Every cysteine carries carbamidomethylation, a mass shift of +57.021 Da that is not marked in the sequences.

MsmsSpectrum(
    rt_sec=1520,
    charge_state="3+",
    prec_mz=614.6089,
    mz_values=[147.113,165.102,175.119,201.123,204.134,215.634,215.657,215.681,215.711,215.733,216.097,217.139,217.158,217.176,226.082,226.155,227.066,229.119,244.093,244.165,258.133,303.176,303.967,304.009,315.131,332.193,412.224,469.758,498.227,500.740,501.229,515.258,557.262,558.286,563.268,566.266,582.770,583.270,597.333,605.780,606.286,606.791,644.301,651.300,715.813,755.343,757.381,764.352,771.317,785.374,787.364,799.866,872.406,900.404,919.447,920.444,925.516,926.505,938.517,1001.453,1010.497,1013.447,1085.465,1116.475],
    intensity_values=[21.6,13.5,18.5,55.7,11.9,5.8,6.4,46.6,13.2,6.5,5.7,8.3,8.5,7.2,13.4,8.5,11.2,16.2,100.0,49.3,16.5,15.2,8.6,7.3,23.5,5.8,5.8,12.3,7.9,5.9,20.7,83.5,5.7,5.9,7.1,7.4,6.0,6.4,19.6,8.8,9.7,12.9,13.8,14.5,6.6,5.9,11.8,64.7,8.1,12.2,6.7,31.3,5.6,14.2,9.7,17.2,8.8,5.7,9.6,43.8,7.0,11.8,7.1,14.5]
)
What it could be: {"DQAPEGKDEDLEPQDR": 0.99}
Modifications: none
Formula: C74H116N22O33
Calculated mass: 1840.8075 Da
Error: -1.4 ppm
Matched intensity: 55%
Bond coverage: 11 of 15
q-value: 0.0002
Species: Bos taurus
Measured neutral mass: 1840.805 Da
Order not fixed by the main ion series: D1-Q2, G6-K7, P13-D15
Interpreted peaks:
175.119,y1
515.258,y4
258.133,y4^2+
644.301,y5
757.381,y6
872.406,y7
1001.453,y8
501.229,y8^2+
1116.475,y9
651.300,y11^2+
715.813,y12^2+
764.352,y13^2+
799.866,y14^2+
244.093,b2
315.131,b3
498.227,y4-NH3
755.343,y13-H2O^2+
226.082,b2-H2O
227.066,b2-NH3
216.097,a2
201.123,DL-CO internal
229.119,DL internal

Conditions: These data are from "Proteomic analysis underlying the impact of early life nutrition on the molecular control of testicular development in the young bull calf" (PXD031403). Derived from Bos taurus. Holstein bull calves were fed a high or moderate plane of nutrition for the first 12 weeks of life. Testes parenchyma proteomes were compared to see how early life nutrition affects testicular development. Experimental condition: material: testes parenchyma. Proteins were proteolysed with trypsin. Measured on Q Exactive (HCD).